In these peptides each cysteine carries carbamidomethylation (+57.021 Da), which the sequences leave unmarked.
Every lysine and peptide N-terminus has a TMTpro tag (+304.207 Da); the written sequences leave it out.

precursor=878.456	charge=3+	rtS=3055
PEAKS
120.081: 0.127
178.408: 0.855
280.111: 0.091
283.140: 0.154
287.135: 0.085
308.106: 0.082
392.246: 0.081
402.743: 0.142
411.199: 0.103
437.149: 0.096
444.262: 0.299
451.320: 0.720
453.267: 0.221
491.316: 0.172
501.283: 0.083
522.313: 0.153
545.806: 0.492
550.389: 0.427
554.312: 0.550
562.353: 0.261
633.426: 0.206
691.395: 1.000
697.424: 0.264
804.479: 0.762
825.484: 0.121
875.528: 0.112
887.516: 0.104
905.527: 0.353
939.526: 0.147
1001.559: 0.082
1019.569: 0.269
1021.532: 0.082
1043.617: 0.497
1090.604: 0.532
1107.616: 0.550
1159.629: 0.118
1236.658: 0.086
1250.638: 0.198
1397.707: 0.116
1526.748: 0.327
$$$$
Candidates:
1. SVAEITNACFEPANQM(ox)VK, very high, 99%
Modifications: oxidation on M16
Calculated monoisotopic mass: 2632.3486 Da
Explained intensity: 79%
Backbone bonds with an ion: 16 of 17
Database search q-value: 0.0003
Observed mass: 2632.346 Da
Order not shown by the fragments: P12-A13
Peak annotations: 120.081: immonium F, 280.111: int(CF-CO), 283.140: int(PAN), 287.135: int(TNA), 308.106: int(CF), 392.246: b1, 411.199: int(PANQ), 437.149: int(CFE), 451.320: y1, 491.316: b2, 522.313: y7-CH4SO(2+), 550.389: y2, 554.312: y7(2+), 562.353: b3, 633.426: y3-CH4SO, 691.395: b4, 697.424: y3, 804.479: b5, 825.484: y4, 875.528: y5-CH4SO, 887.516: b6-H2O, 905.527: b6, 939.526: y5, 1001.559: b7-H2O, 1019.569: b7, 1043.617: y7-CH4SO, 1090.604: b8, 1107.616: y7, 1236.658: y8, 1250.638: b9, 1397.707: b10, 1526.748: b11

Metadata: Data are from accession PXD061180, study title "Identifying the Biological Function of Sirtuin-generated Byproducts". The sample was sourced from Homo sapiens. Sample conditions: strain: HCT116; material: cell lysate; extract: soluble fraction after 48-58 °C heat gradient; multiplexed treatments: water control, O-acetyl-ADP-ribose, ADP-ribose, nicotinamide, NAD, AMP (1 mM each). Enzyme: trypsin. Spectra from Orbitrap Fusion Lumos, fragmentation method HCD.